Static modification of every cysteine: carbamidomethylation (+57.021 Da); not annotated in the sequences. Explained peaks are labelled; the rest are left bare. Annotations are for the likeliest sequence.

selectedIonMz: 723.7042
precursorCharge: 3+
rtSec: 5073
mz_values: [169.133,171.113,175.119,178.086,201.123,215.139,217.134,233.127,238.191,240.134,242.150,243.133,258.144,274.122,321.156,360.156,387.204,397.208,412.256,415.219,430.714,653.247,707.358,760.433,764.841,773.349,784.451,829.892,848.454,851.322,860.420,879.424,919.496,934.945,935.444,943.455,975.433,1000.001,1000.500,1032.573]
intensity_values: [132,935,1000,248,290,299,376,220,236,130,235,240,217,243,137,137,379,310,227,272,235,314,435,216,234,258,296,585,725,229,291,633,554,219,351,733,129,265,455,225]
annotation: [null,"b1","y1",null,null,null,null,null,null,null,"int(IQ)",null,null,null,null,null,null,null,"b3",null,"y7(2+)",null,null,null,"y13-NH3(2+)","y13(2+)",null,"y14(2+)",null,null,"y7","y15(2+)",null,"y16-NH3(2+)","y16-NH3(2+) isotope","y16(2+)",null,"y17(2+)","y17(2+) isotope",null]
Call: [Acetyl]-KIQVLQQQADDAEERAER
P(correct): 40%
Measured neutral mass: 2168.091 Da

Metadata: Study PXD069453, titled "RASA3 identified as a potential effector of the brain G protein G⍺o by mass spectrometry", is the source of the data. The sample material stems from Mus musculus. Recorded for this sample: material: whole brain lysate immunoprecipitate; treatment: anti-Gαo IP, GTPγS; dose: 100 µM nucleotide; extract: gel plug in-gel tryptic digest. Digested with trypsin. Fragmentation was carried out by HCD, with Q Exactive Plus as the instrument.